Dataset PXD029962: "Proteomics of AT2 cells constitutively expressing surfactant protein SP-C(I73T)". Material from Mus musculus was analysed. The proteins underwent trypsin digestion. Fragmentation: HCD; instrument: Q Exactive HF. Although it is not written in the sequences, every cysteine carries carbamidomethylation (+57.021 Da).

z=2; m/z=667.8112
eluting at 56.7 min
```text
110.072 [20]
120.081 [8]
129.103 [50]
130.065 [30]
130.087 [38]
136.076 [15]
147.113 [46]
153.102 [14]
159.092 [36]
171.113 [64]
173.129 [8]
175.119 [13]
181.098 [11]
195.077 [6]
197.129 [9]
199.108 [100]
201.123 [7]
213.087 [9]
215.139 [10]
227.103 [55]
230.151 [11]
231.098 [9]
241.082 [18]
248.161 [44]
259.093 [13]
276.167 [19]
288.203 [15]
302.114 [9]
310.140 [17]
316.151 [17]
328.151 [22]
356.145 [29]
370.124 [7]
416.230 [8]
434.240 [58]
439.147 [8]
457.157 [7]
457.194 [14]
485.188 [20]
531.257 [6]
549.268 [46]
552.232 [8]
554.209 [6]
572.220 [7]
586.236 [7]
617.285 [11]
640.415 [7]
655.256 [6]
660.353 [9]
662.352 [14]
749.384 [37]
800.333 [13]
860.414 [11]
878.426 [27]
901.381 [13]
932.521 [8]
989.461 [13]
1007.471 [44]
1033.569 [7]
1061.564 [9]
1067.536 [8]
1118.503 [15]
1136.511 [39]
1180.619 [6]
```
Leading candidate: TPEEESIDWTK [99%]
Modifications: none
Chemical formula: C58H87N13O23
Theoretical neutral mass: 1333.6038 Da
Mass error: +3.0 ppm
Share of listed intensity explained: 79%
Bonds covered: 10 of 10
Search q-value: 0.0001
From protein: Vesicular integral-membrane protein VIP36 (Lman2, Q9DBH5)
Position in protein: 283-293
Species: Mus musculus
Order not shown by the fragments: none
Fragment ions: y1-H2O at 129.10; y1-NH3 at 130.09; y1 at 147.11; imm(W) at 159.09; a2 at 171.11; SI-CO internal at 173.13; b2-H2O at 181.10; b2 at 199.11; SI internal at 201.12; PE internal at 227.10; y2-H2O at 230.15; EE-CO internal at 231.10; EE-H2O internal at 241.08; y2 at 248.16; EE internal at 259.09; DW internal at 302.11; b3-H2O at 310.14; SID internal at 316.15; b3 at 328.15; PEE internal at 356.15; y3-H2O at 416.23; y3 at 434.24; b4 at 457.19; PEEE internal at 485.19; y4-H2O at 531.26; y4 at 549.27; PEEES internal at 572.22; b5 at 586.24; y10++ at 617.29; b6-H2O at 655.26; y5 at 662.35; y6 at 749.38; y7-H2O at 860.41; y7 at 878.43; b8 at 901.38; y8-H2O at 989.46; y8 at 1007.47; y9-H2O at 1118.50; y9 at 1136.51